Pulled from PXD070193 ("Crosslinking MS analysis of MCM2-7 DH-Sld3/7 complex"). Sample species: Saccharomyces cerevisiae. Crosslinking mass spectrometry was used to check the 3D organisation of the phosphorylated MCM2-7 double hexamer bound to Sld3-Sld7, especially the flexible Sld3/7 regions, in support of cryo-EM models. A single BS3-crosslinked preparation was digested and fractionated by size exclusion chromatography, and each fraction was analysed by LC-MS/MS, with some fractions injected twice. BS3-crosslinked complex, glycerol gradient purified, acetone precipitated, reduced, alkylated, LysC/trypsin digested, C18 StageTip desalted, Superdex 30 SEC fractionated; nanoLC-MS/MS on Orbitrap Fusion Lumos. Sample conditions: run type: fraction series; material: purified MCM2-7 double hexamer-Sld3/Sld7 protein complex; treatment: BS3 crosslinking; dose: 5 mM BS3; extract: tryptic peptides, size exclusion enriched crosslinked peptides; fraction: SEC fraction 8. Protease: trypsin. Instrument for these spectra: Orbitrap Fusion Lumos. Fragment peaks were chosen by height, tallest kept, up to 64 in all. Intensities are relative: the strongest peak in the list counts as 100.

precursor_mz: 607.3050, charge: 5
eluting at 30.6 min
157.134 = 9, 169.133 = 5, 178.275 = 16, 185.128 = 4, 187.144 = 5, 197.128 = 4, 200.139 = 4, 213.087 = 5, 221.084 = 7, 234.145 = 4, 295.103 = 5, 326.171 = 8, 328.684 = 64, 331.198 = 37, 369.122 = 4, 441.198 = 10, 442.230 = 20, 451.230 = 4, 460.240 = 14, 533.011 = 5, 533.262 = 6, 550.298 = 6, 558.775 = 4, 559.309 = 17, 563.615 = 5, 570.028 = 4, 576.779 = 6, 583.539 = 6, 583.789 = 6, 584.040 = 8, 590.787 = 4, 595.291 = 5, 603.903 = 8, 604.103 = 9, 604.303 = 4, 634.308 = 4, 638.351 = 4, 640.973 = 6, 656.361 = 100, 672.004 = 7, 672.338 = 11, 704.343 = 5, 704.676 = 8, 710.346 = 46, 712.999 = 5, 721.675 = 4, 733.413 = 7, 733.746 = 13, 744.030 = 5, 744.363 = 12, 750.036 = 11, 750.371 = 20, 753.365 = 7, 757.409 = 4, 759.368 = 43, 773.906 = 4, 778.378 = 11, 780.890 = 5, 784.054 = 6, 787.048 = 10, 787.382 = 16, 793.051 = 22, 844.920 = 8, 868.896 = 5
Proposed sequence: LAEHVTYVHMHNKQPDLDFTPVEPSK
Conf.: 99%
Also possible: none in contention
Mods: none
Molecular formula: C136H206N36O41S
Monoisotopic mass: 3031.4862 Da
Matched intensity: 66%
Source protein: DNA replication licensing factor MCM7 (MCM7, P38132)
Position in protein: 612-637
Measured neutral mass: 3031.489 Da
Order not fixed by the main ion series: L1-A2, E3-H4, T6-K13, P15-D16, S25-K26
Labelled peaks: {"234.145": "y2", "331.198": "y3", "460.240": "y4", "559.309": "y5", "656.361": "y6", "328.684": "y6²⁺", "757.409": "y7", "185.128": "b2", "451.230": "b4", "550.298": "b5", "780.890": "b13²⁺", "844.920": "b14²⁺", "563.615": "b14³⁺", "634.308": "b16³⁺", "672.004": "b17³⁺", "710.346": "b18³⁺", "759.368": "b19³⁺", "793.051": "b20³⁺", "442.230": "y4-H2O", "638.351": "y6-H2O", "157.134": "a2", "603.903": "parent-NH3⁵⁺", "169.133": "internal-PV-CO", "197.128": "internal-PV", "213.087": "internal-PD", "326.171": "internal-PDL", "441.198": "internal-PDLD", "604.103": "parent-NH3⁵⁺ isotope", "604.303": "parent-NH3⁵⁺ 2nd isotope", "672.338": "b17³⁺ isotope"}